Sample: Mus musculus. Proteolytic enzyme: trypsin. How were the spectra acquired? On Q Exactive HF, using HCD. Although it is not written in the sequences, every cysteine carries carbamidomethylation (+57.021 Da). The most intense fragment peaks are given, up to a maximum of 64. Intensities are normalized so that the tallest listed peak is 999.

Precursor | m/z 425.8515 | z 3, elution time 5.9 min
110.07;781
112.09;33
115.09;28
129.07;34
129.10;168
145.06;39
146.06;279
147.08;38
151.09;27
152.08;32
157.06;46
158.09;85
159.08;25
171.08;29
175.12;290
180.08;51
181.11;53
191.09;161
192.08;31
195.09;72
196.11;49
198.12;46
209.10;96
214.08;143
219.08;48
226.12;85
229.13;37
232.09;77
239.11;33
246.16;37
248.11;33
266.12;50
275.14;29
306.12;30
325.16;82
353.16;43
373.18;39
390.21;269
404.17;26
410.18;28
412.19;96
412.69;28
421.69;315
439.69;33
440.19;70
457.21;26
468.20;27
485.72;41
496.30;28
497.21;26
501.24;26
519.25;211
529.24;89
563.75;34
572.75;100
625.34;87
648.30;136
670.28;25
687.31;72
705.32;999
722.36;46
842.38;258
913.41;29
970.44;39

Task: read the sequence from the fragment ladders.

Charge 3+ and m/z 425.8515 put the neutral mass of the precursor at 1274.533 Da.

The y-ion series, read from the C-terminus, with a start of 19.018 (water plus a proton):
y1 175.12: +156.10 = R
y2 246.16: +71.04 = A
y4 390.21: +144.05 = possibly G + S
y5 519.25: +129.04 = E
y6 648.30: +129.05 = E
y7 705.32: +57.02 = G
y8 842.38: +137.06 = H
y9 913.41: +71.03 = A
y10 970.44: +57.03 = G
Final y -> MH+: 305.10 = a gap, left open

So far the sequence reads [305.10]GAHGEE[144.05]AR, with masses in place of the unread parts.

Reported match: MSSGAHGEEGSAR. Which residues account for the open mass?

305.10 = MSS (calculated 305.105)
144.05 = GS (calculated 144.053)
Its calculated mass is 1274.531 Da, and the precursor gives 1274.533.

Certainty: 0.99
Peak identities: 110.07 imm H | 112.09 imm R-NH3 | 129.07 internal GA | 145.06 internal SG | 158.09 y1-NH3 | 159.08 internal SA | 175.12 y1 | 181.11 internal AH-CO | 191.09 a2 | 195.09 internal HG | 209.10 internal AH | 214.08 internal SSG-H2O | 219.08 b2 | 229.13 y2-NH3 | 232.09 internal SSG | 246.16 y2 | 266.12 internal GAH | 353.16 internal SGAH | 373.18 y4-NH3 | 390.21 y4 | 412.69 y8-H2O++ | 421.69 y8++ | 457.21 y9++ | 485.72 y10++ | 501.24 y5-H2O | 519.25 y5 | 529.24 y11++ | 563.75 y12-H2O++ | 572.75 y12++ | 648.30 y6 | 687.31 y7-H2O | 705.32 y7 | 842.38 y8 | 913.41 y9 | 970.44 y10